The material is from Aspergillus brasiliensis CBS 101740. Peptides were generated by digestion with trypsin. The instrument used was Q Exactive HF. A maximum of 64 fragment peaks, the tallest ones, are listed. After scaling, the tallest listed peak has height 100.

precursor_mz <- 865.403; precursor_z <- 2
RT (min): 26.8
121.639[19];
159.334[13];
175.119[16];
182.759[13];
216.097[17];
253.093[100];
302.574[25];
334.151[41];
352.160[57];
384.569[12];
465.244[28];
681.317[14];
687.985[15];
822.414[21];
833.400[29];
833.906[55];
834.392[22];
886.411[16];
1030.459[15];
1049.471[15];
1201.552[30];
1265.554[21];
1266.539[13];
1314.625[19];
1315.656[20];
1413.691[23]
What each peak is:
y(1)	175.119
y(7)	886.411
y(8)	1049.471
y(10)	1265.554
b(2)	253.093
b(3)	352.160
b(4)	465.244
b(6)	681.317
b(9)	1030.459
y(7)-CH4SO	822.414
y(10)-CH4SO	1201.552
b(3)-H2O	334.151
prec-CH4SO 2+	833.400
prec-CH4SO 2+ 13C	833.906
Possible sequences:
- HDVLSEYGEHM(ox)IQR - 0.99
Modified residues: oxidation on M11
Theoretical neutral mass: 1728.7890 Da
Intensity explained: 68%
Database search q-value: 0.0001
Taxon: Aspergillus brasiliensis
Observed mass: 1728.791 Da
Order not shown by the fragments: H1-D2, S5-E6, G8-E9, H10-Q13